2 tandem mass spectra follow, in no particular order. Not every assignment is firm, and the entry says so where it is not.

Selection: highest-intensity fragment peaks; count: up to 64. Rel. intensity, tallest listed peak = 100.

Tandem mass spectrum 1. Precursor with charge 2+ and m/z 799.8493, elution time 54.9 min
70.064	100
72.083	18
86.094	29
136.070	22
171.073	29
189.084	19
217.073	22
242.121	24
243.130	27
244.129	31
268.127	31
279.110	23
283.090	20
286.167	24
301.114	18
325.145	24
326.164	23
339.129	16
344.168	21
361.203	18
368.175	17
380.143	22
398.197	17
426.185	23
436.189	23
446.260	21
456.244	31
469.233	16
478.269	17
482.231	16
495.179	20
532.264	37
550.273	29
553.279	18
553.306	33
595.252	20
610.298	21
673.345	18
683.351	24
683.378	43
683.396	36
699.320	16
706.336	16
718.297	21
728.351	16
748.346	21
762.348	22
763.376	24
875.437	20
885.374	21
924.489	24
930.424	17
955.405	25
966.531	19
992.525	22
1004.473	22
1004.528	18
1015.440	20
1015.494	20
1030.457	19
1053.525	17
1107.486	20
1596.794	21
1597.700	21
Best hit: DTYDVELTEAGQEK as its M+1 isotope
Match confidence: 95%
Mods: none
Formula: C67H104N16O29
Peaks accounted for: 532.264 (y5), 762.348 (y7), 875.437 (y8), 1004.473 (y9), 217.073 (b2), 380.143 (b3), 189.084 (a2), 1597.700 (precursor), 72.083 (imm V), 86.094 (imm L/I)

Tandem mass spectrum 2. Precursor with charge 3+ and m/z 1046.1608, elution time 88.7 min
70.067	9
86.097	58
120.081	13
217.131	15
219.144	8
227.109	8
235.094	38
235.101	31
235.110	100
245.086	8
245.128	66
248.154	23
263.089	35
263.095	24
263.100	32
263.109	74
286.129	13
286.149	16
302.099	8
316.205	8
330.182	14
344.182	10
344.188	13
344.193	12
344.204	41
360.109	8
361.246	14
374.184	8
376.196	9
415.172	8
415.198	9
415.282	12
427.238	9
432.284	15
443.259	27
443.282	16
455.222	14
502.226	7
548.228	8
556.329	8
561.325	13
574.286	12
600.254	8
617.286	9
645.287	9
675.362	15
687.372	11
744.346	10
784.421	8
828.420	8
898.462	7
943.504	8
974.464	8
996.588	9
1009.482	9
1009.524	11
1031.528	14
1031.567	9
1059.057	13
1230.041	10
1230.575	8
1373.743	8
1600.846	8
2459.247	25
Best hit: DFIGDEPFVVMLGDDLNN(deam)INNKNEALTK
Match confidence: 35%
Other possibilities: DFIGDEPFVVMLGDDLN(deam)NINNKNEALTK [35%]; DFIGDEPFVVMLGDDLNNINNKNEALTK as its M+1 isotope [5%]
Peaks accounted for for the leading candidate: 248.154 (y2), 361.246 (y3), 432.284 (y4), 561.325 (y5), 675.362 (y6), 1031.567 (y9), 1373.743 (y12), 687.372 (y12(2+)), 1009.482 (y18(2+)), 1059.057 (y19(2+)), 263.100 (b2), 376.196 (b3), 548.228 (b5), 245.086 (b2-H2O), 415.198 (b4-H2O), 235.110 (a2), 302.099 (GDE internal), 330.182 (VVM internal), 344.193 (PFV internal), 344.204 (VML internal), 70.067 (imm P), 86.097 (imm L/I), 120.081 (imm F)

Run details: Cells removed by repeated centrifugation and 0.45 µm filtration; vesicles pelleted by ultracentrifugation. Pellets lysed by pressure in n-propanol/ammonium bicarbonate; pressure-cycling trypsin digestion; C18 nano-LC 180 min gradient, TripleTOF 5600 data-dependent MS/MS. Protein digestion was performed with trypsin. Measurements were performed with TripleTOF 5600 as the instrument.